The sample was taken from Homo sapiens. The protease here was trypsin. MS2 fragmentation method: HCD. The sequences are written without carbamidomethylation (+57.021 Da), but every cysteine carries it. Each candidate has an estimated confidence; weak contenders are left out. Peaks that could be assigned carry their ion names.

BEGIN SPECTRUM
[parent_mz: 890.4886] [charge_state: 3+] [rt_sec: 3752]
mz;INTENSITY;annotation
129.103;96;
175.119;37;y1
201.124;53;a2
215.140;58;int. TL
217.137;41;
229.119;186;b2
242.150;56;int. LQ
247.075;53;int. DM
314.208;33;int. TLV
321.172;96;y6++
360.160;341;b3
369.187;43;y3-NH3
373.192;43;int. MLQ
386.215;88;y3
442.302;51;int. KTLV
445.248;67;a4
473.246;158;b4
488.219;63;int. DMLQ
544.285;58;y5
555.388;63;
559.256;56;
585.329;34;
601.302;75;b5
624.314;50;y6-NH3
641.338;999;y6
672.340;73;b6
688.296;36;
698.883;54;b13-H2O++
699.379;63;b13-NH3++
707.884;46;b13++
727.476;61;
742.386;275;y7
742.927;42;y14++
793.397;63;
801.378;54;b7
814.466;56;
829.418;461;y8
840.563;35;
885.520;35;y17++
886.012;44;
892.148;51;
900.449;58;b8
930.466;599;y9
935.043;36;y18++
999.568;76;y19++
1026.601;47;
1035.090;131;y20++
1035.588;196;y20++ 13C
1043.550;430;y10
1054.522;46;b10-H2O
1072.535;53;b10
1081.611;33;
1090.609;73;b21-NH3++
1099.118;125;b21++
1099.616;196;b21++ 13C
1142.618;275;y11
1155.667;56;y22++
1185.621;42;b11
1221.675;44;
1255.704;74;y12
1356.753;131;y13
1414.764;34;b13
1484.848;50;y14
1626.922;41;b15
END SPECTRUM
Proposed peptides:
1. IDMLQAEVTALKTLVITSTPASPNR (0.99)
Chemical formula: C116H201N31O38S; Calculated monoisotopic mass: 2668.4470 Da; Precursor mass error: -1.1 ppm; Explained intensity: 89%; Protein: Guanine nucleotide exchange factor for Rab-3A (RAB3IL1, Q8TBN0)